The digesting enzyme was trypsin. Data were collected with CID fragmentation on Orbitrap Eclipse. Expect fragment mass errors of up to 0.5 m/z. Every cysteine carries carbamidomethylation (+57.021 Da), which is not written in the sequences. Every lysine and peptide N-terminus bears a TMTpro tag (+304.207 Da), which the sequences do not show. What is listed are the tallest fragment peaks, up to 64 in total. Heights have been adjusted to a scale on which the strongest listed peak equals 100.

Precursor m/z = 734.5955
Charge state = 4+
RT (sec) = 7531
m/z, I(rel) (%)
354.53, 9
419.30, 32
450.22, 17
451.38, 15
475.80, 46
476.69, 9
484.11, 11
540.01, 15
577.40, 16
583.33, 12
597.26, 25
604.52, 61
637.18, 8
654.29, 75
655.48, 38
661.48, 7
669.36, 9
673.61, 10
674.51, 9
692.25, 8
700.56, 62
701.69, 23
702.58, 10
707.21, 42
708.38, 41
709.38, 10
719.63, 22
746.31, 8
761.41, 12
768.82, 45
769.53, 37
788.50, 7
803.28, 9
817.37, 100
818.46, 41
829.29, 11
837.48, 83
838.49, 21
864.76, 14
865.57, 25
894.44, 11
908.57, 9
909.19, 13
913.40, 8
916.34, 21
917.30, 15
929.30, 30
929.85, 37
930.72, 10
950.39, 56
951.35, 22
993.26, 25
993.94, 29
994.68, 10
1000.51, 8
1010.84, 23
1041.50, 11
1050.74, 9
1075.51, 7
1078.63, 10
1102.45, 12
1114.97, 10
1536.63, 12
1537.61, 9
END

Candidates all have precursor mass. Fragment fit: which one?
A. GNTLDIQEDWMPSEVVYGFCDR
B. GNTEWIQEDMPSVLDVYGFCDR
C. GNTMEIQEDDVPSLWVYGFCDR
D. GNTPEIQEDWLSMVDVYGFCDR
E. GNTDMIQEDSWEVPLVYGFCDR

Option C: GNTMEIQEDDVPSLWVYGFCDR. In terms of matched b and y ions, the counts are 7 for A, 8 for B, 18 for C, 10 for D and 9 for E.

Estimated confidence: confident, 99%
Fragment matches: y6 at 817.37, b5 at 837.48, y5 at 654.29, y11^2 at 700.56, b8^2 at 604.52, b6 at 950.39, b6^2 at 475.80, b11^2 at 768.82, y6+i at 818.46, y5+i at 655.48, y15^2 at 929.85, b5^2 at 419.30, y4 at 597.26, b15^2 at 1010.84, b6+i at 951.35, y7 at 916.34, b5+i at 838.49, y3 at 450.22, b3 at 577.40, y7+i at 917.30, y14^2 at 864.76, y8 at 1102.45, b11 at 1536.63, y18^2 at 1114.97, b7 at 1078.63, b14-18^2 at 908.57, b11+i at 1537.61, y5-17 at 637.18